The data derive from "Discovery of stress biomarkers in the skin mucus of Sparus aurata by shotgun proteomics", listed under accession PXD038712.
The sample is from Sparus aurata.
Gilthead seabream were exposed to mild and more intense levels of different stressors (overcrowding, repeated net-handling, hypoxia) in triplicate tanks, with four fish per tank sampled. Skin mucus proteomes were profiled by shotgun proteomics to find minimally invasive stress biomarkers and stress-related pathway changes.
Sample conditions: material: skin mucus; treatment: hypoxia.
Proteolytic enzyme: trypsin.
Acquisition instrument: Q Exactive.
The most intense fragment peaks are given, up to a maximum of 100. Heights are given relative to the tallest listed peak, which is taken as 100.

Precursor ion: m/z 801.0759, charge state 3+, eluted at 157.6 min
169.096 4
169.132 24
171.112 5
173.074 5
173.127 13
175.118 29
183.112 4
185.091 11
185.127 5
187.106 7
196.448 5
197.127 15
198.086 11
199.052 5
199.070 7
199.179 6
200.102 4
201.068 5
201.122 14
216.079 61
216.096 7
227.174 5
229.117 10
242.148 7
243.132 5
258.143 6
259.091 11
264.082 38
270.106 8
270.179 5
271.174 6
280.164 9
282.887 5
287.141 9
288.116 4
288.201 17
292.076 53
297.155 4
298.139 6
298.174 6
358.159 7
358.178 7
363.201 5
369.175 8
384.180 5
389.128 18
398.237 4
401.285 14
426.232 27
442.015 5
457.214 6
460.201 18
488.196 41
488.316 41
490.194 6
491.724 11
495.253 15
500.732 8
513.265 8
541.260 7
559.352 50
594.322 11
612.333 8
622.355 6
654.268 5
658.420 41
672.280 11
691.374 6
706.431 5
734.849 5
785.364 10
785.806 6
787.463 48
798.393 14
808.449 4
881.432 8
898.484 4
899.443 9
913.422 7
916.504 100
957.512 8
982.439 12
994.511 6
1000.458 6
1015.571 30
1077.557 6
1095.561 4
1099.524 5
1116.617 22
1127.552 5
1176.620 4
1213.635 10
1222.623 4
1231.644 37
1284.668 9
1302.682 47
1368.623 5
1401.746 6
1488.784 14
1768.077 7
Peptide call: C[+57.0215]MPVPSIQSVADTVEEVASLLR (prob. 99%)
Monoisotopic mass: 2400.2029 Da | Share of listed intensity explained: 75% | Cleavages seen: 19 of 21 | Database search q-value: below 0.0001 | Protein match: Uncharacterized LOC115594137 (si:dkey-250d21.1, A0A671VPK0) | Protein positions: 344-365 | Observed mass: 2400.206 Da | Order taken from the database: C1-M2, P5-S6
Assigned peaks: 916.504 y8, 292.076 b2, 559.352 y5, 787.463 y7, 1302.682 y12, 488.196 b4, 658.420 y6, 488.316 y4, 264.082 a2, 1231.644 y11, 1015.571 y9, 175.118 y1, 426.232 int PSIQ, 169.132 int PV-28, 1116.617 y10, 389.128 b3, 460.201 a4, 288.201 y2, 197.127 int PV, 201.122 int SI, 401.285 y3, 1488.784 y14, 173.127 int SI-28, 982.439 b9-18, 672.280 b6, 185.091 int PS, 259.091 int EE, 198.086 int QS-18, 229.117 int VE, 785.364 b7, 1213.635 y11-18, 1284.668 y12-18, 280.164 int PSI-18, 612.333 int PSIQSV, 270.106 int ADT-18, 513.265 int PSIQS, 957.512 y18^2+, 242.148 int IQ, 216.096 int QS, 187.106 int SV, 913.422 b8, 358.159 int VEE, 298.174 int PSI, 199.179 int LL-28, 622.355 int PVPSIQ, 1401.746 y13, 258.143 int SVA, 271.174 y2-17, 1000.458 b9, 227.174 int LL, 1368.623 b13-18, 1099.524 b10, 654.268 b6-18, 171.112 int VA, 169.096 int SV-18, 183.112 int SI-18, 288.116 int ADT